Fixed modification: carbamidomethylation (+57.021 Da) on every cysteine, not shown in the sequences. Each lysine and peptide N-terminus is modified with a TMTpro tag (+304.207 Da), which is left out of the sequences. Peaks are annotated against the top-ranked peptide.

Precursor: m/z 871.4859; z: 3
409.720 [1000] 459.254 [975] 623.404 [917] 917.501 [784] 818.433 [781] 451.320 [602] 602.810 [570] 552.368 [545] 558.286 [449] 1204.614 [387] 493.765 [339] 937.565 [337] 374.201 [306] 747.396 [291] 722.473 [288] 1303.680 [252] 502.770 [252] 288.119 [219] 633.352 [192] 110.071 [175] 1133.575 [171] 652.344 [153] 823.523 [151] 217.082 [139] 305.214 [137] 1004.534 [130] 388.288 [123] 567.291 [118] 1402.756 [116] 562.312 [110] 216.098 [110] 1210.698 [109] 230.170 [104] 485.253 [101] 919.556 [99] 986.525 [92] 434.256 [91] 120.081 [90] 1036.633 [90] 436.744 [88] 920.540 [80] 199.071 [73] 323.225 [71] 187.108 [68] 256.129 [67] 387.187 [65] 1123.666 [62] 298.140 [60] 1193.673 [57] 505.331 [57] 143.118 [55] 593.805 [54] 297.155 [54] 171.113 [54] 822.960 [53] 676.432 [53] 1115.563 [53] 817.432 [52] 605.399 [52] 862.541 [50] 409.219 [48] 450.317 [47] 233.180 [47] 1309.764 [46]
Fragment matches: 143.118: internal AV-CO; 171.113: internal AV; 187.108: internal VS; 199.071: internal SE-H2O; 216.098: internal NT; 217.082: internal SE; 288.119: internal SEA; 305.214: cleaved tag; 387.187: internal AVSE; 434.256: b1; 451.320: y1; 552.368: y2; 562.312: b2; 605.399: y3-H2O; 623.404: y3; 633.352: b3; 722.473: y4; 747.396: b4; 818.433: b5; 823.523: y5; 917.501: b6; 919.556: y6-H2O; 920.540: y6-NH3; 937.565: y6; 986.525: b7-H2O; 1004.534: b7; 1036.633: y7; 1115.563: b8-H2O; 1123.666: y8; 1133.575: b8; 1193.673: y9-NH3; 1204.614: b9; 1210.698: y9; 1303.680: b10; 1309.764: y10; 1402.756: b11
Best hit: EQANAVSEAVVSSVNTVATK
Reliability: 99%
Other contenders: none in contention
Calculated monoisotopic mass: 2611.4314 Da
Mass error: +1.7 ppm
Bond coverage: 19 of 19
Source protein: Gamma-synuclein (SNCG, O76070)
Protein positions: 61-80
Order not fixed by the main ion series: none

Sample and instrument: The biological source of the sample is Homo sapiens. Sample conditions: strain: HEC-50B; material: cells; time: 12 days culture; extract: phosphopeptides (Fe-NTA enrichment); mixed conditions: wild type and MAPK14 knockout, 2D monolayer and 3D spheroid; fraction: 4. The sample was digested using trypsin. MS instrument: Orbitrap Exploris 480 | fragmentation: HCD.